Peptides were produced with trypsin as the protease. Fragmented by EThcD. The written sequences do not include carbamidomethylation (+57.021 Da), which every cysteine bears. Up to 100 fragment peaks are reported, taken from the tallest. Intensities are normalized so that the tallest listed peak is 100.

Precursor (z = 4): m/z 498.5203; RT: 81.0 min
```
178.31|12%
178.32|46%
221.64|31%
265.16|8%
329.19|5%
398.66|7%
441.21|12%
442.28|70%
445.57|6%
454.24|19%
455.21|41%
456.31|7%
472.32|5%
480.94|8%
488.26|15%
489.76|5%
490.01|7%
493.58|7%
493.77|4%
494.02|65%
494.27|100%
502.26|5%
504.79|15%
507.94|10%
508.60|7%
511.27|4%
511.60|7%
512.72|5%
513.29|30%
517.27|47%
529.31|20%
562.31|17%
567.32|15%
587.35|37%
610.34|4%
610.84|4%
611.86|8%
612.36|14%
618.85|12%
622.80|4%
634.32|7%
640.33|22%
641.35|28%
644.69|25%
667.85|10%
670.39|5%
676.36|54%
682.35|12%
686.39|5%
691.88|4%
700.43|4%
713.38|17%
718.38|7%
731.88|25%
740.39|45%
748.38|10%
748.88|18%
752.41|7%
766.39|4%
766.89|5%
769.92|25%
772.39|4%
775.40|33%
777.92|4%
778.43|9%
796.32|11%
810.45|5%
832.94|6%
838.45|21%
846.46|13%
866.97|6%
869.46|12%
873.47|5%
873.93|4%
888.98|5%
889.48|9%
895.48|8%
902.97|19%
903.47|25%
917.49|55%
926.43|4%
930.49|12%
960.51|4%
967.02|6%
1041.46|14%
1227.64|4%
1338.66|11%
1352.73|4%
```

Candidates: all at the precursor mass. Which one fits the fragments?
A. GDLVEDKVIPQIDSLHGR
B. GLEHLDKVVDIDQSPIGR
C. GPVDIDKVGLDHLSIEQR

B fits best. Matched b, y, c and z ions by option: 3 for A, 33 for B and 2 for C.

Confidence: almost certain, 99%
Annotation: 221.64 is y4 2+, 265.16 is y5 2+, 329.19 is y6 2+, 442.28 is y4, 445.57 is b12 3+, 454.24 is c4, 488.26 is b13 3+, 494.02 is precursor-H2O 4+, 494.27 is precursor-NH3 4+, 504.79 is c9 2+, 513.29 is z5, 517.27 is b14 3+, 529.31 is y5, 562.31 is c10 2+, 567.32 is c5, 610.34 is b11 2+, 610.84 is b11 2+ M+1, 618.85 is c11 2+, 641.35 is z6, 667.85 is b12 2+, 676.36 is c12 2+, 682.35 is c6, 713.38 is z13 2+, 731.88 is b13 2+, 740.39 is c13 2+, 766.39 is b14-H2O 2+, 766.89 is b14-NH3 2+, 769.92 is z14 2+, 772.39 is y7, 775.40 is b14 2+, 777.92 is y14 2+, 810.45 is c7, 838.45 is z15 2+, 846.46 is y15 2+, 869.46 is z8, 888.98 is c16 2+, 889.48 is c16 2+ M+1, 902.97 is z16 2+, 903.47 is z16 2+ M+1, 917.49 is c17 2+